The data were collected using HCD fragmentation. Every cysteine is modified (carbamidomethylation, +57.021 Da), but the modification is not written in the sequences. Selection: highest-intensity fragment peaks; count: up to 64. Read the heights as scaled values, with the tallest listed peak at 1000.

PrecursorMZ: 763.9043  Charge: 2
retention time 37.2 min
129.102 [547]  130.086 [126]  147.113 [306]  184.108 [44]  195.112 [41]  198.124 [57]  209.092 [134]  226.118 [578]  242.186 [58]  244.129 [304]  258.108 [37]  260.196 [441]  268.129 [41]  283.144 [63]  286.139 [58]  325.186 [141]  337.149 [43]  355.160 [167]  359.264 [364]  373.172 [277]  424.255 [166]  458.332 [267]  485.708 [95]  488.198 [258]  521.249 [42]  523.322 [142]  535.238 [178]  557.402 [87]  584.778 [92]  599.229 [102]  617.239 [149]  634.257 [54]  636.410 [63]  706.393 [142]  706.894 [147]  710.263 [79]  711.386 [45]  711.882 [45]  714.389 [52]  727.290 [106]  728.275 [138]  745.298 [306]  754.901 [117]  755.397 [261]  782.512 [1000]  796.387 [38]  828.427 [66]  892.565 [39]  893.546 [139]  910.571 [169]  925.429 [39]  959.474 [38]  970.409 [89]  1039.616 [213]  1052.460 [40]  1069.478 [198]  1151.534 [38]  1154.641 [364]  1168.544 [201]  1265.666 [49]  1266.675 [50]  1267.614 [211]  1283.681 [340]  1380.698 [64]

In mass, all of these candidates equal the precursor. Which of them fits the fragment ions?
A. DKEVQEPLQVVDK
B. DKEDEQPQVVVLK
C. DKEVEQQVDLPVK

B, that is, DKEDEQPQVVVLK.

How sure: 0.99
Annotated peaks: 129.10 [y1-H2O], 130.09 [y1-NH3], 147.11 [y1], 226.12 [b2-H2O], 242.19 [y2-H2O], 244.13 [b2], 258.11 [EQ internal], 260.20 [y2], 325.19 [PQV internal], 355.16 [b3-H2O], 359.26 [y3], 373.17 [b3], 424.26 [PQVV internal], 458.33 [y4], 485.71 [b8^2], 488.20 [b4], 523.32 [PQVVV internal], 535.24 [b9^2], 557.40 [y5], 584.78 [b10^2], 599.23 [b5-H2O], 617.24 [b5], 636.41 [PQVVVL internal], 706.39 [y12^2], 706.89 [y12^2 iso1], 727.29 [b6-H2O], 728.28 [b6-NH3], 745.30 [b6], 754.90 [p-H2O^2], 755.40 [p-NH3^2], 782.51 [y7], 893.55 [y8-NH3], 910.57 [y8], 970.41 [b8], 1039.62 [y9], 1052.46 [b9-NH3], 1069.48 [b9], 1154.64 [y10], 1168.54 [b10], 1265.67 [y11-H2O], 1266.68 [y11-H2O iso1], 1267.61 [b11], 1283.68 [y11], 1380.70 [b12]